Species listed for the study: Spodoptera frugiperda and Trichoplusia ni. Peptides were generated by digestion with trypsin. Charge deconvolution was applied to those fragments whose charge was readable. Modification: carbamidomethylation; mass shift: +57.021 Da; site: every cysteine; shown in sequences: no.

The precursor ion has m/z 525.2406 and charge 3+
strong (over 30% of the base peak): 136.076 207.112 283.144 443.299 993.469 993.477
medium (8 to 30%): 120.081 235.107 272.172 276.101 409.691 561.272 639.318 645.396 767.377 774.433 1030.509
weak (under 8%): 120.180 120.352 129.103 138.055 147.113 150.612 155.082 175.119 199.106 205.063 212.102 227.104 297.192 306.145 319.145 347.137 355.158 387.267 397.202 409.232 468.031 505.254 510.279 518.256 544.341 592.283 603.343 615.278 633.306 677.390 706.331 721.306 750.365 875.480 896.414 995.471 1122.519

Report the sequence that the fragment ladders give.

Precursor m/z 525.2406, charge 3+, neutral mass 1572.700 Da.

y fragments, read from the C-terminus, starting with one water and one proton (19.018):
y1 175.119: +156.101 = R
y2 272.172: +97.053 = P
y3 409.232: +137.060 = H
y4 510.279: +101.047 = T
y5 639.318: +129.039 = E
y6 767.377: +128.059 = Q
y7 896.414: +129.037 = E
y8 993.477: +97.063 = P
Last y ion to MH+: 580.23 = an open gap

Beginning at a proton (1.007), read the b ions from the N-terminus:
b2 235.107: +234.100 = a gap, perhaps A + Y, or F + S, or H + P
b3 306.145: +71.038 = A

Across the two ladders, b 306.145 to the complement of y 993.477: 275.09 = a gap, perhaps M(+15.99) + Q

These steps get as far as [234.100 Da]A[275.09 Da]PEQETHPR, leaving the gaps open.

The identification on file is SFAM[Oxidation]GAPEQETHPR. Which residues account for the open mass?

234.100 = SF (calculated 234.100)
275.09 = M[Oxidation]GA (calculated 275.094)
Calculated mass 1572.699 Da; observed 1572.700 Da.

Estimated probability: 99%
Identified fragments: {"120.081": "imm. F", "175.119": "y1", "199.106": "internal PE-CO", "205.063": "internal M[Oxidation]G", "207.112": "a2", "227.104": "internal PE", "235.107": "b2", "272.172": "y2", "276.101": "internal AM[Oxidation]G", "306.145": "b3", "347.137": "internal AM[Oxidation]GA", "355.158": "internal PEQ", "409.232": "y3", "510.279": "y4", "561.272": "y10^2+", "639.318": "y5", "767.377": "y6", "896.414": "y7", "993.477": "y8"}